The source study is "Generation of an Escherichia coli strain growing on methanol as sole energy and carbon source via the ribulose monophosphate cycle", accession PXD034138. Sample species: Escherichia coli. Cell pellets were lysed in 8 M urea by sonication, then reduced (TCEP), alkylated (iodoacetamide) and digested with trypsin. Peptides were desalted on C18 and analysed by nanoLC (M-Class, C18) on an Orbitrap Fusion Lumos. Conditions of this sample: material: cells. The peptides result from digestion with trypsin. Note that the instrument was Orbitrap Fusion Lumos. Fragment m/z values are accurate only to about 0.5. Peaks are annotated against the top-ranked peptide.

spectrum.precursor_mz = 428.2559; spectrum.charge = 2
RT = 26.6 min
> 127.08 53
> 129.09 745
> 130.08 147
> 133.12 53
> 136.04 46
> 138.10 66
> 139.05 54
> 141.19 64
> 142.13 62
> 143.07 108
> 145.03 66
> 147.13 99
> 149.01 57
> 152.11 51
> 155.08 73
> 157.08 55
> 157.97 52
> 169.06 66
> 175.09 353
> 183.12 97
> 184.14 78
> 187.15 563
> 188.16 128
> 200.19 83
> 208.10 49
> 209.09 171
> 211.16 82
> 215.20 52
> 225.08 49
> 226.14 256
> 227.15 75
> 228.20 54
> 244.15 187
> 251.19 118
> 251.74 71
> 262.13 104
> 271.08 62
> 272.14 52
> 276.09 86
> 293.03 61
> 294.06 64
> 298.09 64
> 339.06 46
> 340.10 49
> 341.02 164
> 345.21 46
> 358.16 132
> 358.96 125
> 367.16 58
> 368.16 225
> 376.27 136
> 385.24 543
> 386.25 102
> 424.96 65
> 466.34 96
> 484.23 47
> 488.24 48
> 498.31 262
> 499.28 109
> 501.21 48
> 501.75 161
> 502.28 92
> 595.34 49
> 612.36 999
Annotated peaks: [(157.08, "y1-H2O"), (175.09, "y1"), (226.14, "b2-H2O"), (244.15, "b2"), (340.10, "b3-H2O"), (358.16, "b3"), (385.24, "y3"), (386.25, "y3 13C"), (498.31, "y4"), (499.28, "y4 13C"), (595.34, "y5-NH3"), (612.36, "y5")]
Match: DKNIPIR - 0.90
PTMs: none | Formula: C37H66N12O11 | Theoretical neutral mass: 854.4974 Da | Precursor error: -0.2 ppm | Matched intensity: 37% | Source protein: 4-hydroxy-3-methylbut-2-en-1-yl diphosphate synthase (flavodoxin) (ispG, P62622) | Location: 127-133 | Species: Escherichia coli | Neutral mass: 854.497 Da